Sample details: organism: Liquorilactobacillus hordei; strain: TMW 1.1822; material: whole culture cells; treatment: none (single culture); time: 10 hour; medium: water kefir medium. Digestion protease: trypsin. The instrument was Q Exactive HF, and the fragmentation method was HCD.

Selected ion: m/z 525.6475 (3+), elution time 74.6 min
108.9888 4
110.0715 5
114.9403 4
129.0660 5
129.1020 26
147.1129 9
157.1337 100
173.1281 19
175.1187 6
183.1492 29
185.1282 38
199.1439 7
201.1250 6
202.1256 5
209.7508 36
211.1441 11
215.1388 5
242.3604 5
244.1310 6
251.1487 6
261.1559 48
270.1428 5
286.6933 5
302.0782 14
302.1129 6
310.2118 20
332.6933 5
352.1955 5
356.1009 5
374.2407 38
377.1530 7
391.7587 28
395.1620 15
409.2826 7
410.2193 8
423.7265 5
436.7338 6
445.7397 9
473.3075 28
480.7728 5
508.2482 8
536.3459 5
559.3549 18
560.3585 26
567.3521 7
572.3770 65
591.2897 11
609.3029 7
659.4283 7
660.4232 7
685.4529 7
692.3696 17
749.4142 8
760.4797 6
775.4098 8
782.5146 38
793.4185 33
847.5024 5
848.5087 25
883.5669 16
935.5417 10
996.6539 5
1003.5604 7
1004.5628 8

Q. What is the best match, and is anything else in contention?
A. ALEQHLTPIVVINK (prob. 0.99)

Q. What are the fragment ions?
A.
- Imm-H, 110.0715
- y1-H2O, 129.1020
- y1, 147.1129
- a2, 157.1337
- int(PI-CO), 183.1492
- b2, 185.1282
- int(VV), 199.1439
- int(PI), 211.1441
- int(LT), 215.1388
- y2-NH3, 244.1310
- int(HL), 251.1487
- y2, 261.1559
- y5++, 286.6933
- int(PIV), 310.2118
- int(HLT), 352.1955
- y3, 374.2407
- y7++, 391.7587
- int(PIVV), 409.2826
- b8-H2O++, 436.7338
- b8++, 445.7397
- y4, 473.3075
- int(LEQH), 508.2482
- y10++, 567.3521
- y5, 572.3770
- y6, 685.4529
- b6, 692.3696
- b7-H2O, 775.4098
- y7, 782.5146
- b7, 793.4185
- y8, 883.5669
- y9, 996.6539
- b9, 1003.5604
- b9 iso1, 1004.5628

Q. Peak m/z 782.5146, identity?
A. m/z: 782.5146 | Ion: y7 | Description: the last 7 residues (PIVVINK), charge 1+